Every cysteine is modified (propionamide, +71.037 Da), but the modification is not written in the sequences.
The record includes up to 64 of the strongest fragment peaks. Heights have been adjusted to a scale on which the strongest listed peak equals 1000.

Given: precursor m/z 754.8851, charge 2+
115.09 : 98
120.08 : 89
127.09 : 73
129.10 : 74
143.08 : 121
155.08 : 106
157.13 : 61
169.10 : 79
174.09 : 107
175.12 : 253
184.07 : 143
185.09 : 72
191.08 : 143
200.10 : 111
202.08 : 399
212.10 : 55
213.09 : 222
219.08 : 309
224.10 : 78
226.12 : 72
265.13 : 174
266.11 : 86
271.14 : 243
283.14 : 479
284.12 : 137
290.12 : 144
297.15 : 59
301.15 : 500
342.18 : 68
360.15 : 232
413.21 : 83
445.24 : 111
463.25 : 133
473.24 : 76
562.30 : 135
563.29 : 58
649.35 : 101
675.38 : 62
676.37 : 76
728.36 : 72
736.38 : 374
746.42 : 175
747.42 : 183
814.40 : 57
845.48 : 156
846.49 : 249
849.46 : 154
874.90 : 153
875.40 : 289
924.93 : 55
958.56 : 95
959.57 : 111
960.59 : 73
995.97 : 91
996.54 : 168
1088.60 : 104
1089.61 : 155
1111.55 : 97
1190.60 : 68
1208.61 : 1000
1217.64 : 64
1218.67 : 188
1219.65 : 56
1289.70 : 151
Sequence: NSVPDFISSVQTSK (prob. 0.99)
Mods: none
Chemical formula: C65H105N17O24
Monoisotopic mass: 1507.7518 Da
Intensity explained: 49%
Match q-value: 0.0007
Precursor neutral mass: 1507.756 Da
Order not shown by the fragments: N1-S2, S9-V10, Q11-K14
Ions assigned:
y11	1208.61
b3	301.15
b3-H2O	283.14
b2	202.08
y7	736.38
internal-PDF	360.15
internal-PD	213.09
y9	996.54
y8	849.46
y12-H2O	1289.70
b2-H2O	184.07
b3-NH3	284.12
y4	463.25
y4-H2O	445.24
a2	174.09
y6	649.35
y10	1111.55
immonium F	120.08
internal-PDFI	473.24
y1-H2O	129.10
internal-PD-CO	185.09
y11-H2O	1190.60
Further peaks fit a co-eluting peptide: M[Oxidation]AAEEIVALTAGGTR (2+), giving y1 175.12, b2 219.08, b3 290.12, y7 675.38, y8 746.42, y9 845.48, y10 958.56

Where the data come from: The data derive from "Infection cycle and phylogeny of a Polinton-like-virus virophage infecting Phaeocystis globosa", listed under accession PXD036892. Digestion enzyme: trypsin. MS2 fragmentation method: HCD.